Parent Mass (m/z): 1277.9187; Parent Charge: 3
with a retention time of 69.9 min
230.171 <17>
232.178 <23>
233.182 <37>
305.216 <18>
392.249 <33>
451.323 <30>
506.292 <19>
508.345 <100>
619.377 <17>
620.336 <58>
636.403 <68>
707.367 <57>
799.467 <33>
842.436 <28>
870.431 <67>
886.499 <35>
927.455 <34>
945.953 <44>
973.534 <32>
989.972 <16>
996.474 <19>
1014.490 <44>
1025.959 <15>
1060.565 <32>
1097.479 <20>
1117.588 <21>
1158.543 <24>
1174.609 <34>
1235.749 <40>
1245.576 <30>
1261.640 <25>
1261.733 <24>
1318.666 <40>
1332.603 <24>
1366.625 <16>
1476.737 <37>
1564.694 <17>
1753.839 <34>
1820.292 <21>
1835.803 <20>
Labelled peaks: y1 451.323, y2 508.345, y3 636.403, y4 799.467, y5 886.499, y6 973.534, y7 1060.565, y8 1117.588, y9 1174.609, y10 1261.640, y11 1318.666, y13 1476.737, y16 1753.839, y17^2 945.953, b1 392.249, b3 506.292, b4 620.336, b5 707.367, b6 870.431, b7 927.455, b8 1014.490, b10 1158.543, b11 1245.576, b12 1332.603, y3-17 619.377, b8-18 996.474, b14-18 1564.694, a6 842.436, cleaved tag 305.216
ID: (tmtpro)-SGGNSYGSSGSSSYNTGSHGGYGTGSGGSSSYQGK(tmtpro) (confidence 0.99)
PTMs: a TMTpro tag on the N-terminus and a TMTpro tag on K35
Elemental formula: C145[13C]14H237N43[15N]4O63
Mass error: +5.4 ppm
Intensity explained: 81%
Taxon: Mus musculus
Observed mass: 3830.734 Da

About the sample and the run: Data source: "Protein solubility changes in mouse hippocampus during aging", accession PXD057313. The analysed material came from Mus musculus. The study examines how protein solubility changes in the mouse hippocampus during aging, profiling soluble and insoluble protein fractions. Samples from different ages and fractions were labelled with 18-plex TMT, pooled, and fractionated by basic pH reverse phase chromatography, so each run holds all conditions. Experimental condition: run type: fraction series; material: hippocampus; fraction: 40. Protease used: trypsin. These are HCD spectra acquired on Orbitrap Exploris 480.